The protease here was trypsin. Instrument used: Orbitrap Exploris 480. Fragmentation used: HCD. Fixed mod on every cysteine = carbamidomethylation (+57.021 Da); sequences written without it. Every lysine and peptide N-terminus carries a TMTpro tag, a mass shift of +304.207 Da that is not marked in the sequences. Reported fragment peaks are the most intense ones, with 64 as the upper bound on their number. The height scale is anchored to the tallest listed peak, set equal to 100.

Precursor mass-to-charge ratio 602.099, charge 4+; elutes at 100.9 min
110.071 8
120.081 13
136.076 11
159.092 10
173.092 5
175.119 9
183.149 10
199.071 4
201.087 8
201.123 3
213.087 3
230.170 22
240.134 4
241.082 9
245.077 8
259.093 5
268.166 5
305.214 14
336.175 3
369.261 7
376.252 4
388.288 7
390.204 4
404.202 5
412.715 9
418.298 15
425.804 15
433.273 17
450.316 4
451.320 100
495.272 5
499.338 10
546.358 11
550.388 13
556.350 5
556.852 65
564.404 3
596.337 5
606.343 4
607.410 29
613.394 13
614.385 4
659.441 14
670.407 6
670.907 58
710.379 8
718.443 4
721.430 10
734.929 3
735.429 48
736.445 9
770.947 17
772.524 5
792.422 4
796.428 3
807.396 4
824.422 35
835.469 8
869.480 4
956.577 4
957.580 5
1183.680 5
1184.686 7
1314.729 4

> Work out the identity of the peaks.
- y1 +K, 451.320
- y2 +V, 550.388
- y3 +G, 607.410
- b1²⁺ +K, 369.261
- b2²⁺ +I, 425.804
- b3²⁺ +F, 499.338
- b4²⁺ +D, 556.852
- b5²⁺ +I, 613.394
- b6²⁺ +D, 670.907
- b7²⁺ +E, 735.429
- b8²⁺ +A, 770.947
- b9²⁺ +E, 835.469
- y4-H2O, 718.443
- EA-CO internal, 173.092
- EA internal, 201.087
- EE-H2O internal, 241.082
- DE internal, 245.077
- EE internal, 259.093
- immonium F, 120.081
- whole tag, 305.214

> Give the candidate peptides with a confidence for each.
KIFDIDEAEEGVK
Estimated probability: 99%
Other candidates: none close

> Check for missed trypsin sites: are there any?
The sequence shows 1: after K1.

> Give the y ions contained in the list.
y1, y2 and y3.